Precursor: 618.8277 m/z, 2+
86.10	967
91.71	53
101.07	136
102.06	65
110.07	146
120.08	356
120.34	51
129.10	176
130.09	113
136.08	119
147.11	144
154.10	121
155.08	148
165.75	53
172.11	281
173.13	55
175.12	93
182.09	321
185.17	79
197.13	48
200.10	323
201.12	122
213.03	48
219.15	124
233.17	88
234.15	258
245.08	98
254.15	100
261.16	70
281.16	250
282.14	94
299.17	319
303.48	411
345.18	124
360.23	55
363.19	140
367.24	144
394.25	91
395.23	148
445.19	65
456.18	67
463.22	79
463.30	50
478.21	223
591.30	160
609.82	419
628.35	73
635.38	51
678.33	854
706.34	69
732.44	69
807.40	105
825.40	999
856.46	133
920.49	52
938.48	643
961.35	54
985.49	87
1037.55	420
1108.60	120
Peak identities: y1 147.11 | y2 234.15 | y3 363.19 | y4 478.21 | y5 591.30 | y6 678.33 | y7 825.40 | y8 938.48 | y9 1037.55 | y10 1108.60 | b2 200.10 | b3 299.17 | y1-H2O 129.10 | y1-NH3 130.09 | y3-H2O 345.18 | y7-H2O 807.40 | b2-H2O 182.09 | b3-H2O 281.16 | b3-NH3 282.14 | b4-H2O 394.25 | b4-NH3 395.23 | b6-H2O 628.35 | b8-H2O 856.46 | b9-H2O 985.49 | a1 101.07 | a2 172.11 | p-H2O^2 609.82 | int(SL-CO) 173.13 | int(SL) 201.12 | int(LF-CO) 233.17 | int(DE) 245.08 | int(LF) 261.16 | int(VLF) 360.23 | int(SLDE) 445.19 | int(FSLD) 463.22 | Imm-L/I 86.10 | Imm-E 102.06 | Imm-F 120.08
Suggested sequence: QAVLFSLDESK, 0.99
Formula: C55H89N13O19
Explained intensity: 81%
Cleavages seen: 10 of 10
Protein: GH28815p (CG18238, Q6NL44)
Species: Drosophila melanogaster
Precursor neutral mass: 1235.641 Da

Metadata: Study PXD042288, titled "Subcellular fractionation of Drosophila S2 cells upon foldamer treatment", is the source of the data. The sample under study is from Drosophila melanogaster. Recorded for this sample: material: cultured cells; medium: Schneider's Drosophila medium; time: 48 h. Digest: trypsin. Spectra were recorded on Q Exactive HF using HCD fragmentation.